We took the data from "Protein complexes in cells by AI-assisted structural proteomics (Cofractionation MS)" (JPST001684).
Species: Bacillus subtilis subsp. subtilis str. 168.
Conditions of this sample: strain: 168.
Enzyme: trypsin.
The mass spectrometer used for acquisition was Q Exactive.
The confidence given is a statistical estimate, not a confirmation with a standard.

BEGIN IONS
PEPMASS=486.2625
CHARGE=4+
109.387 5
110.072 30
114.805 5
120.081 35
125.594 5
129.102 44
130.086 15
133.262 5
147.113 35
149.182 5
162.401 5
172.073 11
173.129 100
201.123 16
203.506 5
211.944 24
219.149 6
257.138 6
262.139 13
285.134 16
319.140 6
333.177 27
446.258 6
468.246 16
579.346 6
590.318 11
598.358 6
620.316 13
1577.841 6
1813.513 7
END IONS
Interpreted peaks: y1 +K = 147.113 | y2 +D = 262.139 | y3 +A = 333.177 | y4 +L = 446.258 | y6 +GS = 590.318 | b5 = 598.358 | b10++ = 620.316 | y1-H2O = 129.102 | y1-NH3 = 130.086 | b4-NH3 = 468.246 | int(SL-CO) = 173.129 | int(SL) = 201.123 | int(FH-CO) = 257.138 | int(FH) = 285.134 | imm H = 110.072 | imm F = 120.081
Candidates, best first:
* KLENIVFHEELGSLADK (confidence 0.90)
Modified residues: none
Monoisotopic mass: 1941.0207 Da
Mass error: +0.1 ppm
From protein: Glycine--tRNA ligase beta subunit (glyS, P54381)
Observed mass: 1941.021 Da